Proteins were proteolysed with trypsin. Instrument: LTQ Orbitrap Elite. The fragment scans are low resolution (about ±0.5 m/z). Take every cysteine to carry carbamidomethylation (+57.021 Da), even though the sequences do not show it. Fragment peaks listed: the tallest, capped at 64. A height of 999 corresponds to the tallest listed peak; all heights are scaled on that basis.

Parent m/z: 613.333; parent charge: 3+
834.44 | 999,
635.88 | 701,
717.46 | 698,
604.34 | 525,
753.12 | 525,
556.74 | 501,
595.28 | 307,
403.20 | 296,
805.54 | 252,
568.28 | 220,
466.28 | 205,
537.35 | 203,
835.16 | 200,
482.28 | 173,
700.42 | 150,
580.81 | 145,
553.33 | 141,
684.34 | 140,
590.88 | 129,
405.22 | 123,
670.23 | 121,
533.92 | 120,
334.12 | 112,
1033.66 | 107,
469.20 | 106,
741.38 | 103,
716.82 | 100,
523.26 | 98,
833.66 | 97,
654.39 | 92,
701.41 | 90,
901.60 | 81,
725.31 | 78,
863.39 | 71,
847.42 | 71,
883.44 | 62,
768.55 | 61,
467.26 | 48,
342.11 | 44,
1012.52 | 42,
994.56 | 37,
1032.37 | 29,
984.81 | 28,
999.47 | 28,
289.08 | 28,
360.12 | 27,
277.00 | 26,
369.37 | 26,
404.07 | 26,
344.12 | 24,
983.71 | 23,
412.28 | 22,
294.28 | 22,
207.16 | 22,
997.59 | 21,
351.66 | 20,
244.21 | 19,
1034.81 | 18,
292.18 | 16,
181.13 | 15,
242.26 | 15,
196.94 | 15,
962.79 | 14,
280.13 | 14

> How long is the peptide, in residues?
It contains 16 residues.

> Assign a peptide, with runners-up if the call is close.
GIYAYGFEK(+4)PSAIQQR(+6) (prob. 0.99)

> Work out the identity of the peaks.
y1 181.13
b3 334.12
y7^2 403.20
b4 405.22
y8^2 469.20
y9^2 533.92
y14^3 or b10-H2O^2 556.74
b5 568.28
y5-NH3 604.34
y11^2 635.88
y12^2 717.46
y13^2 753.12
y7 805.54
y14^2 834.44
b8-H2O 883.44
b8 901.60
b9 1033.66
b9 13C 1034.81

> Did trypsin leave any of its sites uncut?
No site was missed.

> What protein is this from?
Eukaryotic initiation factor 4A-I (EIF4A1, P60842), residues 46 to 61 (other genes whose proteins hold it: 2).